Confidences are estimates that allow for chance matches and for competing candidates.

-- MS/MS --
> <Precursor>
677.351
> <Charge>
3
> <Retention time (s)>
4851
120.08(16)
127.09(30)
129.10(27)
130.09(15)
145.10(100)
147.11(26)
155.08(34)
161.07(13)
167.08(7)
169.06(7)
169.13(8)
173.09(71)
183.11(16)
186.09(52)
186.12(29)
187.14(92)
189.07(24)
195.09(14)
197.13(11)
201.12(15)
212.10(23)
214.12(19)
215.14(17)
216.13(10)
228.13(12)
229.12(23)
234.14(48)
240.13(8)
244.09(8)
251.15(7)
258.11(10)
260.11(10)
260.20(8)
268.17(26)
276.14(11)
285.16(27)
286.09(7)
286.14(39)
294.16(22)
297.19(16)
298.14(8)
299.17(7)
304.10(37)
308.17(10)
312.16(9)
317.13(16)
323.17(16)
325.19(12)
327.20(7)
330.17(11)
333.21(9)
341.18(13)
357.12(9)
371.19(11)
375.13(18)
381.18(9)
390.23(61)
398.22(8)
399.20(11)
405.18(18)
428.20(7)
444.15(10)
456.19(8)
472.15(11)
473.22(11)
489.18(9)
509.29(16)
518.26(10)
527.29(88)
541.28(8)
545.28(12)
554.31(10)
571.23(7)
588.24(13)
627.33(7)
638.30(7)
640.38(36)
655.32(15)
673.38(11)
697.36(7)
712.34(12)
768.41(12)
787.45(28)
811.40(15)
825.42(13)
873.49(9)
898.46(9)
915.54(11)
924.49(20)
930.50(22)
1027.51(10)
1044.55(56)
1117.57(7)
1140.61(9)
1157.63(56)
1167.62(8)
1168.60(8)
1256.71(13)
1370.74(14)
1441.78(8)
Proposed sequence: ATLDGMANVLNE[Methyl]FLHGVSK (strong)
Mods: methylation on E12; Calculated monoisotopic mass: 2029.0303 Da; Cleavages seen: 14 of 18; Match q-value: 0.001; Species: Treponema denticola; Observed mass: 2029.031 Da; Residues the ladder does not order: A1-T2, L3-M6
Marked peaks:
- 120.08: immonium F
- 129.10: y1-H2O
- 130.09: y1-NH3
- 145.10: a2
- 147.11: y1
- 155.08: b2-H2O
- 161.07: int GM-CO
- 173.09: b2
- 186.09: int AN
- 186.12: int NV-CO
- 187.14: int TL-CO
- 189.07: int GM
- 195.09: int HG
- 197.13: int TL-H2O
- 201.12: int LD-CO
- 214.12: int NV
- 215.14: int TL
- 216.13: y2-H2O
- 228.13: int LN
- 229.12: int LD
- 234.14: y2
- 251.15: int LH
- 258.11: int NE[Methyl]
- 260.11: int GMA
- 268.17: b3-H2O
- 285.16: int ANV
- 286.14: int LDG
- 294.16: int HGV
- 304.10: int DGM
- 308.17: int LHG
- 312.16: int TLD-H2O
- 317.13: int MAN
- 327.20: int NVL
- 330.17: int TLD
- 333.21: y3
- 371.19: int LNE[Methyl]
- 375.13: int DGMA
- 390.23: y4
- 398.22: int FLH
- 405.18: int NE[Methyl]F
- 518.26: int LNE[Methyl]F
- 527.29: y5
- 541.28: int E[Methyl]FLH
- 640.38: y6
- 787.45: y7
- 930.50: y8
- 1027.51: y9-NH3
- 1044.55: y9
- 1140.61: y10-NH3
- 1157.63: y10
- 1256.71: y11
- 1370.74: y12
- 1441.78: y13

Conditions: Sampled organism(s): Treponema denticola ATCC 35405. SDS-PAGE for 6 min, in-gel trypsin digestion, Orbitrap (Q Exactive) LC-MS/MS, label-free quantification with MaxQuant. Experimental condition: strain: ATCC 35405. The protease used was trypsin. Analysis was carried out on Q Exactive.